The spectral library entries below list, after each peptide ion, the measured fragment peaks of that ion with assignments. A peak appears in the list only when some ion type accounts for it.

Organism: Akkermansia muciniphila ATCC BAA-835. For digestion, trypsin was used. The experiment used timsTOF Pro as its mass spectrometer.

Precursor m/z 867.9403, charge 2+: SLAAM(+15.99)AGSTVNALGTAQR
-----
picco 272.162: 45 (b3)
picco 343.198: 28 (b4)
picco 374.214: 73 (y3)
picco 386.202: 19 (internal TVNA)
picco 472.217: 69 (b5-H2O)
picco 475.260: 22 (y4)
picco 490.230: 99 (b5)
picco 497.270: 34 (b6-CH4SO)
picco 532.282: 172 (y5)
picco 561.269: 72 (b6)
picco 600.275: 31 (b7-H2O)
picco 618.285: 106 (b7)
picco 641.323: 41 (b8-CH4SO)
picco 645.364: 106 (y6)
picco 705.323: 32 (b8)
picco 716.398: 24 (y7)
picco 732.363: 97 (y15++)
picco 806.361: 29 (b9)
picco 830.445: 195 (y8)
picco 835.943: 87 (prec-CH4SO++)
picco 841.443: 19 (b10-CH4SO)
picco 858.930: 140 (prec-H2O++)
picco 887.424: 28 (b10-H2O)
picco 905.433: 53 (b10)
picco 929.514: 92 (y9)
picco 1030.563: 50 (y10)
picco 1174.609: 50 (y12)
picco 1245.647: 75 (y13)
picco 1516.748: 78 (y16-H2O)
picco 1534.757: 142 (y16)
picco 1734.877: 999 (prec)
-----
Est. probability: 0.99

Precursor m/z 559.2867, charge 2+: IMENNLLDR
-----
picco 217.138: 140 (a2)
picco 245.131: 18 (b2)
picco 261.090: 28 (internal ME)
picco 290.148: 69 (y2)
picco 403.227: 110 (y3)
picco 437.222: 29 (y7++)
picco 470.209: 30 (b4-H2O)
picco 516.313: 67 (y4)
picco 585.225: 17 (b5-NH3)
picco 602.257: 39 (b5)
picco 630.356: 213 (y5)
picco 727.376: 62 (y6-NH3)
picco 744.396: 280 (y6)
picco 855.419: 194 (y7-H2O)
picco 873.439: 999 (y7)
picco 987.457: 74 (y8-NH3)
picco 1004.486: 118 (y8)
picco 1117.557: 259 (prec)
-----
Est. probability: 0.99

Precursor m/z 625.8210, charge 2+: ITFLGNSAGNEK
-----
picco 221.130: 24 (internal TF-CO)
picco 249.124: 39 (internal TF)
picco 261.161: 28 (internal FL)
picco 344.196: 307 (b3-H2O)
picco 362.205: 191 (b3)
picco 390.199: 21 (y3)
picco 419.228: 61 (internal TFLG)
picco 445.221: 25 (y9++)
picco 447.218: 72 (y4)
picco 475.291: 78 (b4)
picco 501.235: 19 (y5-NH3)
picco 504.317: 20 (a5)
picco 532.317: 59 (b5)
picco 560.278: 18 (y11-H2O++)
picco 569.280: 81 (y11++)
picco 588.258: 45 (y6-NH3)
picco 605.285: 169 (y6)
picco 616.816: 89 (prec-H2O++)
picco 629.318: 23 (b6-NH3)
picco 719.326: 187 (y7)
picco 758.328: 87 (y8-H2O)
picco 759.321: 46 (y8-NH3)
picco 776.349: 999 (y8)
picco 804.425: 21 (b8)
picco 871.412: 34 (y9-H2O)
picco 872.411: 60 (y9-NH3)
picco 889.434: 395 (y9)
picco 1018.478: 77 (y10-H2O)
picco 1036.506: 617 (y10)
picco 1137.555: 206 (y11)
picco 1250.631: 317 (prec)
-----
Est. probability: 0.99

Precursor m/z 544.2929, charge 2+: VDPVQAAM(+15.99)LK
-----
picco 213.088: 21 (internal DP)
picco 312.155: 58 (b3)
picco 325.187: 50 (internal PVQ)
picco 407.240: 21 (y3)
picco 467.261: 41 (internal PVQAA)
picco 478.269: 39 (y4)
picco 539.282: 34 (b5)
picco 549.302: 167 (y5)
picco 613.364: 109 (y6-CH4SO)
picco 614.296: 38 (internal PVQAAM(+15.99))
picco 660.343: 73 (y6-NH3)
picco 677.360: 461 (y6)
picco 776.427: 75 (y7)
picco 856.453: 37 (y8-NH3)
picco 873.485: 999 (y8)
picco 924.510: 37 (y9-CH4SO)
picco 988.516: 63 (y9)
-----
Est. probability: 0.99